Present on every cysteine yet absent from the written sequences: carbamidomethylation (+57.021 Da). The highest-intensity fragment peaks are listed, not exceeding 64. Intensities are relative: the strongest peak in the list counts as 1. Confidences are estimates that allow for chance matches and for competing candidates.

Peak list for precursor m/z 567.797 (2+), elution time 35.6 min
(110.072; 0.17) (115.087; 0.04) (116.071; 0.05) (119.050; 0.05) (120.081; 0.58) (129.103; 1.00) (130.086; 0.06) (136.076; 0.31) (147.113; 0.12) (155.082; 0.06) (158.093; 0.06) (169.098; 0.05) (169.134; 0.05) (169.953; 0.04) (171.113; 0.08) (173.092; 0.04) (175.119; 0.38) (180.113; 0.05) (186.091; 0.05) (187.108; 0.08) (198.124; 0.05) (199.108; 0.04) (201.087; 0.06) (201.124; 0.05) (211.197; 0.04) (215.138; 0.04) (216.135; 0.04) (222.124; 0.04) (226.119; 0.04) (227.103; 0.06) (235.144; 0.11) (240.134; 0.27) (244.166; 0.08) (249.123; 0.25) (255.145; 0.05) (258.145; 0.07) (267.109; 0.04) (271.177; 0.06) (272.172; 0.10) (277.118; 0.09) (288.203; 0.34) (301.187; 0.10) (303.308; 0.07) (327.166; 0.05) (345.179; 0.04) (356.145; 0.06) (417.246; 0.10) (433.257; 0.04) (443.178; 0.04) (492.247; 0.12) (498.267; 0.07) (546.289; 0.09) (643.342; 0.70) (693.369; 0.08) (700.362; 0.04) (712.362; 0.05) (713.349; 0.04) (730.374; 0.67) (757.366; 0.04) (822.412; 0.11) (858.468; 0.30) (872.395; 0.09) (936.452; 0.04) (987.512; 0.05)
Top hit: FEKSPEELR, probability 99%
Molecular formula: C50H79N13O17; Calculated monoisotopic mass: 1133.5717 Da; Share of listed intensity explained: 56%; Organism: Mus musculus; Precursor neutral mass: 1133.579 Da; Specificity: one end was not made by the enzyme; Order not fixed by the main ion series: none
Fragment annotation:
120.08  imm F
158.09  y1-17
175.12  y1
198.12  int KS-18
199.11  int PE-28
216.14  int KS
227.10  int PE
240.13  int EK-18
249.12  a2
258.15  int EK
271.18  y2-17
277.12  b2
288.20  y2
327.17  int EKS-18
345.18  int EKS
356.15  int PEE
417.25  y3
443.18  int SPEE
492.25  b4
546.29  y4
643.34  y5
712.36  y6-18
713.35  y6-17
730.37  y6
858.47  y7
987.51  y8

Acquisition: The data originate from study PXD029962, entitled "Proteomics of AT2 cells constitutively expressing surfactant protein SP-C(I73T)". The origin of the sample is Mus musculus. Experimental condition: strain: C57BL/6J; material: isolated lung alveolar type 2 cells; genotype: wild type (WT/CreERT). For digestion, trypsin was used. The fragmentation method was HCD, and the measurements were made on Q Exactive HF.